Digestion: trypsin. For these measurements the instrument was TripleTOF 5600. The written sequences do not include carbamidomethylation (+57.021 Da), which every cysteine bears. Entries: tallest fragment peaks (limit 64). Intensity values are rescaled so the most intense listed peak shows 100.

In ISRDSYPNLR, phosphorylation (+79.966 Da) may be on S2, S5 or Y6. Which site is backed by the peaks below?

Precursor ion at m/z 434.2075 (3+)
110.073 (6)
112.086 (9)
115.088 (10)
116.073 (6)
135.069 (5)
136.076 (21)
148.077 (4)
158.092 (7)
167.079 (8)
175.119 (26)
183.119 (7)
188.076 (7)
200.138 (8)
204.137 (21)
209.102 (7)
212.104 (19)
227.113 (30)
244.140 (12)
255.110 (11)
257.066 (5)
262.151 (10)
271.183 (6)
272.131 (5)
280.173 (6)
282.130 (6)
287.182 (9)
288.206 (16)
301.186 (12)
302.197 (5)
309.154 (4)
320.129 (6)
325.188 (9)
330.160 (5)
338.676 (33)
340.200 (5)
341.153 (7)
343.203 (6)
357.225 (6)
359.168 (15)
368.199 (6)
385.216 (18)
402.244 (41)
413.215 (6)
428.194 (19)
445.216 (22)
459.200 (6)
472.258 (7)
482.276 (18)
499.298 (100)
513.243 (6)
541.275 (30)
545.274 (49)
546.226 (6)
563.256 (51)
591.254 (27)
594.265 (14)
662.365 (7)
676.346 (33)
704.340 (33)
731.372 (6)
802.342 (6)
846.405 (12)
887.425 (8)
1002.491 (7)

Localized to S5: ISRDS(+79.97)YPNLR. S5 accounts for b5++ at 320.129 and y5 at 662.365, which Y6 cannot do. Fits S5, not S2: b3 at 357.225 and b4 at 472.258.

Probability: 98%
Assignments:
112.086 imm R-NH3
136.076 imm Y
158.092 y1-NH3
175.119 y1
212.104 internal PN
244.140 internal SR
288.206 y2
320.129 b5++
325.188 internal PNL
340.200 b3-NH3
357.225 b3
359.168 internal SRD
385.216 y3-NH3
402.244 y3
428.194 prec-H2O+++
472.258 b4
482.276 y4-NH3
499.298 y4
541.275 b5-H3PO4
545.274 y9-H3PO4++
594.265 y9++
662.365 y5
704.340 b6-H3PO4
731.372 y6-H3PO4
846.405 y7-H3PO4